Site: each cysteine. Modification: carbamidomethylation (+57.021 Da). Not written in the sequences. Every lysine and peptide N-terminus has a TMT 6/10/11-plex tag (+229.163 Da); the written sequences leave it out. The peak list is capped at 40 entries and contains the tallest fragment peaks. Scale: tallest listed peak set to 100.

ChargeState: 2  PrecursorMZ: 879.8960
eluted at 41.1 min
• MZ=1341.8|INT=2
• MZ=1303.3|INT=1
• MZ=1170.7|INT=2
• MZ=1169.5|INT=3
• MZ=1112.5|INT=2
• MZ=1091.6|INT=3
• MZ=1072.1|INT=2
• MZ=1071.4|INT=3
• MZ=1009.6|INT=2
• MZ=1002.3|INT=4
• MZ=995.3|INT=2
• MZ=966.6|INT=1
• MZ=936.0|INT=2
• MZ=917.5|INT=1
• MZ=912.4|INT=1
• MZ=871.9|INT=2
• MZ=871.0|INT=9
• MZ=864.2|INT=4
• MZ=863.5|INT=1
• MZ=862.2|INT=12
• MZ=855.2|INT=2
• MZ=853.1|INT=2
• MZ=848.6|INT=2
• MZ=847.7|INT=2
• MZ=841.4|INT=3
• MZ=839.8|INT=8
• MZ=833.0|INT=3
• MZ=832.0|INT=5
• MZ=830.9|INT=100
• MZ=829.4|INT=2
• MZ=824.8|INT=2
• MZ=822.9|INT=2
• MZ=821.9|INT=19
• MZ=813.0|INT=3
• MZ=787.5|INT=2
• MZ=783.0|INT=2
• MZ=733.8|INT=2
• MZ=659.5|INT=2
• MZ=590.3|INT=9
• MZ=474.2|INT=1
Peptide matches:
- STGDS[+79.9663]QNLGSSSPGR (uncertain)
- S[+79.9663]TGDSQNLGSSSPGR (outside chance)
- ST[+79.9663]GDSQNLGSSSPGR (outside chance)
- STGDSQNLGSSS[+79.9663]PGR (outside chance)
Species: Mus musculus
Measured neutral mass: 1757.777 Da
Labelled peaks (top candidate):
• MZ=1341.8|INT=2 "?"
• MZ=1303.3|INT=1 "?"
• MZ=1170.7|INT=2 "?"
• MZ=1169.5|INT=3 "?"
• MZ=1112.5|INT=2 "?"
• MZ=1091.6|INT=3 "?"
• MZ=1072.1|INT=2 "?"
• MZ=1071.4|INT=3 "?"
• MZ=1009.6|INT=2 "?"
• MZ=1002.3|INT=4 "y10"
• MZ=995.3|INT=2 "?"
• MZ=966.6|INT=1 "?"
• MZ=936.0|INT=2 "?"
• MZ=917.5|INT=1 "?"
• MZ=912.4|INT=1 "?"
• MZ=871.9|INT=2 "?"
• MZ=871.0|INT=9 "prec-18^2"
• MZ=864.2|INT=4 "?"
• MZ=863.5|INT=1 "?"
• MZ=862.2|INT=12 "?"
• MZ=855.2|INT=2 "?"
• MZ=853.1|INT=2 "?"
• MZ=848.6|INT=2 "?"
• MZ=847.7|INT=2 "?"
• MZ=841.4|INT=3 "?"
• MZ=839.8|INT=8 "?"
• MZ=833.0|INT=3 "?"
• MZ=832.0|INT=5 "?"
• MZ=830.9|INT=100 "prec-98^2"
• MZ=829.4|INT=2 "?"
• MZ=824.8|INT=2 "?"
• MZ=822.9|INT=2 "?"
• MZ=821.9|INT=19 "?"
• MZ=813.0|INT=3 "?"
• MZ=787.5|INT=2 "?"
• MZ=783.0|INT=2 "?"
• MZ=733.8|INT=2 "?"
• MZ=659.5|INT=2 "b5-98"
• MZ=590.3|INT=9 "y6 or b4"
• MZ=474.2|INT=1 "?"

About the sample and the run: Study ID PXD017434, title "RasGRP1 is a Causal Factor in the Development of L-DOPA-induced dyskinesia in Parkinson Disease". Species sampled: Mus musculus. Conditions of this sample: material: striatum; treatment: L-DOPA; extract: phosphopeptide enrichment (Fe-NTA). Enzymatic digestion was performed using trypsin. Precursors were fragmented using CID; instrument: Orbitrap Fusion. Fragment m/z values are accurate only to about 0.5.